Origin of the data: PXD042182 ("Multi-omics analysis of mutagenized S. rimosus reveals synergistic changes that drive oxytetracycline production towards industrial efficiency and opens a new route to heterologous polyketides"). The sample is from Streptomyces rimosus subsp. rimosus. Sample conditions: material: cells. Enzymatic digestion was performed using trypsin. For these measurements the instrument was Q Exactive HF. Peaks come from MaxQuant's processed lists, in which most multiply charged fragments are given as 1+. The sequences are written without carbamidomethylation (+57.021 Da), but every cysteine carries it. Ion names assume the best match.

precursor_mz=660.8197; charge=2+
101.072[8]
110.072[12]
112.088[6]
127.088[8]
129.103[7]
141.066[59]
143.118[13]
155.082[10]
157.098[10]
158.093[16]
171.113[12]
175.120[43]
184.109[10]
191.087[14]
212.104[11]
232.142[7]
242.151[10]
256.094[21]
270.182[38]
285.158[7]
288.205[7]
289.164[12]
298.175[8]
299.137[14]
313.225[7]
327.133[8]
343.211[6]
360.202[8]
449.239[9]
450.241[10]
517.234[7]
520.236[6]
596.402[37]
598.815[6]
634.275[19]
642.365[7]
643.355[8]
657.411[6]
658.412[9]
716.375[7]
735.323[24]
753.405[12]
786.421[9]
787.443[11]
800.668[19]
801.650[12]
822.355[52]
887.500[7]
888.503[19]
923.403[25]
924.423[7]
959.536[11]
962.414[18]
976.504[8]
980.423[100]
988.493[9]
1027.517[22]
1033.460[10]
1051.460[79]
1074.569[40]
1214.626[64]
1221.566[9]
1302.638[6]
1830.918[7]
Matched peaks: y1 +R at 175.12, y2 +G at 232.14, y3 +G at 289.16, y4 +A at 360.20, y5 +C at 520.24, y6 +N at 634.28, y7 +T at 735.32, y8 +S at 822.36, y9 +T at 923.40, y10 +G at 980.42, y11 +A at 1051.46, y13 +GI at 1221.57, b2 +VG at 157.10, b3 +I at 270.18, y1-NH3 at 158.09, y10-H2O at 962.41, y11-H2O at 1033.46, y11-H2O^2+ at 517.23, a2 at 129.10, int GI-CO at 143.12, int GI at 171.11, int GIA at 242.15, imm R-NH3 at 112.09
Top candidate: VGIAGTSTNCAGGR
Chance of being right: 99%
Not ruled out: -
Mass error: -0.3 ppm
Share of listed intensity explained: 48%
Protein: Tat pathway signal sequence domain protein (SRIMR7_31635, A0ABY3Z8U3)
Species: Streptomyces rimosus
Measured neutral mass: 1319.625 Da
Order not fixed by the main ion series: none